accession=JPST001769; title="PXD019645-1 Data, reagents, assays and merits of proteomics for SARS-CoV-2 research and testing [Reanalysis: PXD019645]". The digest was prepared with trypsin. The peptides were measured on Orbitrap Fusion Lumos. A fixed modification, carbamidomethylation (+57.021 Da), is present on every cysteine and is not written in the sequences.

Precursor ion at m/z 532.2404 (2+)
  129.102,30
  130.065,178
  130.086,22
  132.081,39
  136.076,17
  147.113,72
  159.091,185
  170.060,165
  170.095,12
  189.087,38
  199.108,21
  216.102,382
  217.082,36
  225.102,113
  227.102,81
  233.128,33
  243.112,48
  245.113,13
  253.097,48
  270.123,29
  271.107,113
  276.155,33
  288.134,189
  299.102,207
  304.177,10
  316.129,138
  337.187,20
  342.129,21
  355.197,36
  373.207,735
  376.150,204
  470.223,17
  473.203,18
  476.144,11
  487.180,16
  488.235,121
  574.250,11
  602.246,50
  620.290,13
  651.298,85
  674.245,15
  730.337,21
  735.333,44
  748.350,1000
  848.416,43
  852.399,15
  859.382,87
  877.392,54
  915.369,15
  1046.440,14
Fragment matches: 147.113 y1 +K | 276.155 y2 +E | 373.207 y3 +P | 488.235 y4 +D | 651.298 y5 +Y | 748.350 y6 +P | 877.392 y7 +E | 316.129 b2 +WE | 129.102 y1-H2O | 130.086 y1-NH3 | 355.197 y3-H2O | 470.223 y4-H2O | 730.337 y6-H2O | 859.382 y7-H2O | 288.134 a2 | 199.108 int(EP-CO) | 227.102 int(EP) | 342.129 int(DPE) | 376.150 int(PYD) | 473.203 int(PYDP) | 602.246 int(PYDPE) | 136.076 Y immonium | 159.091 W immonium
Plausible peptides:
  WEPYDPEK	high, 99%
Modifications: none | Molecular formula: C50H66N10O16 | Share of listed intensity explained: 66% | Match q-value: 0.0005 | Observed mass: 1062.466 Da | Residues whose order the peaks leave open: none